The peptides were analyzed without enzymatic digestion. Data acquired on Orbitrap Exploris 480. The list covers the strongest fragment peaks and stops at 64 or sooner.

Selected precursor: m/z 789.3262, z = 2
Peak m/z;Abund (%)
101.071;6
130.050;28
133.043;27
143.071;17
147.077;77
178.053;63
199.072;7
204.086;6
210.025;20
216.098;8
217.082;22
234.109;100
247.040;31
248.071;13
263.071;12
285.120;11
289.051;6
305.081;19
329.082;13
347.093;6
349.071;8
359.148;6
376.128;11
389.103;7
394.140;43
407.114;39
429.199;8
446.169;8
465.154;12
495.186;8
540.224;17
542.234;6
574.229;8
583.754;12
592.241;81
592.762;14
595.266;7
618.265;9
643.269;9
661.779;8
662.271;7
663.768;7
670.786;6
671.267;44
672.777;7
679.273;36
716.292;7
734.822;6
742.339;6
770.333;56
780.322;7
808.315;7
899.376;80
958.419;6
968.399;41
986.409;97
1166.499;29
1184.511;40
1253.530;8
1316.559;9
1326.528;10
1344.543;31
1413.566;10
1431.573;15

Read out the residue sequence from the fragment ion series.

The precursor appears at m/z 789.3262 with charge 2+; its neutral mass is 1576.638 Da.

The y-ion series, read from the C-terminus, with a start of 19.018 (water plus a proton):
y1 147.077: +128.059 = Q
y2 234.109: +87.032 = S
y3 394.140: +160.031 = C(+57.02)
y4 495.186: +101.046 = T
y5 592.241: +97.055 = P
y6 679.273: +87.032 = S
y7 808.315: +129.042 = E
Delta (MH+ - last y): 769.33 = a gap that this step does not resolve

b ladder (N-terminus first), start = proton (1.007):
b? 540.224: +539.217 = a gap that this step does not resolve
b? 671.267: +131.043 = M
b? 770.333: +99.066 = V
b? 899.376: +129.043 = E
b? 986.409: +87.033 = S
b? 1184.511: +198.102 = a gap that may be P + T (this step gives no order)
b? 1344.543: +160.032 = C(+57.02)
b? 1431.573: +87.030 = S
From the final b ion to the full peptide (MH+, water subtracted): 128.06 = Q

What the steps support is <539.217>MVESPTC(+57.02)SQ; they leave the rest open.

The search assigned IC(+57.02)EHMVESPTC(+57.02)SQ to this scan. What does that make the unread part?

The gap of 539.217 is IC(+57.02)EH, calculated 539.216.
Its calculated mass is 1576.632 Da, and the precursor gives 1576.638.

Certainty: very strong
Annotation:
147.077,y1
234.109,y2
394.140,y3
495.186,y4
592.241,y5
679.273,y6
808.315,y7
540.224,b4
671.267,b5
770.333,b6
899.376,b7
986.409,b8
542.234,b9(2+)
1184.511,b10
592.762,b10(2+)
1344.543,b11
672.777,b11(2+)
1431.573,b12
716.292,b12(2+)
130.050,y1-NH3
216.098,y2-H2O
217.082,y2-NH3
376.128,y3-H2O
574.229,y5-H2O
968.399,b8-H2O
1166.499,b10-H2O
583.754,b10-H2O(2+)
1326.528,b11-H2O
663.768,b11-H2O(2+)
1413.566,b12-H2O
643.269,a5
742.339,a6
958.419,a8
780.322,p-H2O(2+)
248.071,internal-C(+57.02)S
446.169,internal-SPTC(+57.02)
101.071,imm(Q)
133.043,imm(C(cam))